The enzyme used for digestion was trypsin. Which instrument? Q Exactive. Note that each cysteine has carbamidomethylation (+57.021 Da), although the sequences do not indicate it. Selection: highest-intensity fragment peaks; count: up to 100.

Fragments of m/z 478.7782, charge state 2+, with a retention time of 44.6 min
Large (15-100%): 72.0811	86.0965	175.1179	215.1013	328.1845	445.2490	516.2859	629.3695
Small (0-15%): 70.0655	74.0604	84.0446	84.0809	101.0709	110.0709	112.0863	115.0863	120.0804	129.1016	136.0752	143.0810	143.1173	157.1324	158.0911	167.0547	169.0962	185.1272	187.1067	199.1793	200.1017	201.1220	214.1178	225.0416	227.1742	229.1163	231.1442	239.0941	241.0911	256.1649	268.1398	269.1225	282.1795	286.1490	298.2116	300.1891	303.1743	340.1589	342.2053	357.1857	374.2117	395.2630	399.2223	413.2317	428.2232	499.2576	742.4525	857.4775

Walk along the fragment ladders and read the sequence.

The 2+ precursor at m/z 478.7782 corresponds to a neutral mass of 955.542 Da.

The y-ion series, read from the C-terminus, with a start of 19.018 (water plus a proton):
y1 175.1179: +156.1001 = R
y2 303.1743: +128.0564 = Q
y3 374.2117: +71.0374 = A
y4 445.2490: +71.0373 = A
y5 516.2859: +71.0369 = A
y6 629.3695: +113.0836 = L/I
y7 742.4525: +113.0830 = L/I
y8 857.4775: +115.0250 = D
Delta (MH+ - last y): 99.07 = V

The b ions, taken from the N-terminus, build up from a proton (1.007):
b2 215.1013: +214.0940 = a gap, perhaps D + V
b3 328.1845: +113.0832 = L/I

For the matched peptide, VDLLAAAQR, the calculated mass is 955.545 Da. Note that the steps do not separate L from I.

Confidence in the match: 0.99
Assignments: y1 175.12; y2 303.17; y3 374.21; y4 445.25; y5 516.29; y6 629.37; y7 742.45; y8 857.48; b2 215.10; b3 328.18; y1-17 158.09; y2-17 286.15; y3-17 357.19; y4-17 428.22; y5-17 499.26; a2 187.11; a3 300.19; internal-AA-28 115.09; internal-AA 143.08; internal-LA-28 157.13; internal-LA 185.13; internal-LL-28 199.18; internal-AQ 200.10; internal-DL-28 201.12; internal-AAA 214.12; internal-LL 227.17; internal-DL 229.12; internal-LAA 256.16; internal-LLA 298.21; Imm-V 72.08; Imm-Q-17 84.04; Imm-L/I 86.10; Imm-Q 101.07; Imm-R-17 112.09